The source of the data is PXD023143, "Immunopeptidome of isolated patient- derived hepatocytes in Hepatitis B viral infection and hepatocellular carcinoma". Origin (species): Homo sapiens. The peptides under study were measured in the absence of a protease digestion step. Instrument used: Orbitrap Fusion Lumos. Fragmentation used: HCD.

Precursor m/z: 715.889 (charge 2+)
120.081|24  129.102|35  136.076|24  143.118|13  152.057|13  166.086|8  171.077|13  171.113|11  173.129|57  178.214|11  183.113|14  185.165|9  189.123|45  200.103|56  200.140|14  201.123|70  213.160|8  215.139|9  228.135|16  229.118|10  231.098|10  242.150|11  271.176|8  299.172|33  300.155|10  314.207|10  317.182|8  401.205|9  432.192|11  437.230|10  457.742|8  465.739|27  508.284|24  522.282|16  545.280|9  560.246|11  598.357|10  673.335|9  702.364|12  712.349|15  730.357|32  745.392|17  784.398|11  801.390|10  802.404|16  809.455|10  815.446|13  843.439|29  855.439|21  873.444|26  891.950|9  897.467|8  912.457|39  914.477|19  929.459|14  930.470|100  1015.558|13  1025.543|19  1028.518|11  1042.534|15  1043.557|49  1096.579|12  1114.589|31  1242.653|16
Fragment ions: 189.123 y2 +VA | 317.182 y3 +Q | 201.123 b2 +TV | 314.207 b3 +I | 598.357 b7 | 745.392 b8 +M(ox) | 873.444 b10 +GA | 930.470 b11 +G | 1043.557 b12 +I | 1114.589 b13 +A | 1242.653 b14 +Q | 171.113 y2-H2O | 299.172 y3-H2O | 300.155 y3-NH3 | 183.113 b2-H2O | 784.398 b9-H2O | 809.455 b10-CH4SO | 855.439 b10-H2O | 912.457 b11-H2O | 1025.543 b12-H2O | 1096.579 b13-H2O | 173.129 a2 | 1015.558 a12 | 185.165 int(VI-CO) | 200.103 int(AQ) | 200.140 int(QV-CO) | 213.160 int(VI) | 228.135 int(QV) | 242.150 int(AGI)
Call: TVIGGGLM(ox)GAGIAQVA
How sure: firm, 99%
Elemental formula: C61H107N17O20S
Calculated monoisotopic mass: 1429.7599 Da
Matched intensity: 59%
Backbone bonds with an ion: 9 of 15
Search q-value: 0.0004
From protein: Hydroxyacyl-coenzyme A dehydrogenase, mitochondrial (HADH, Q16836)
Position in protein: 31-46
Neutral mass: 1429.763 Da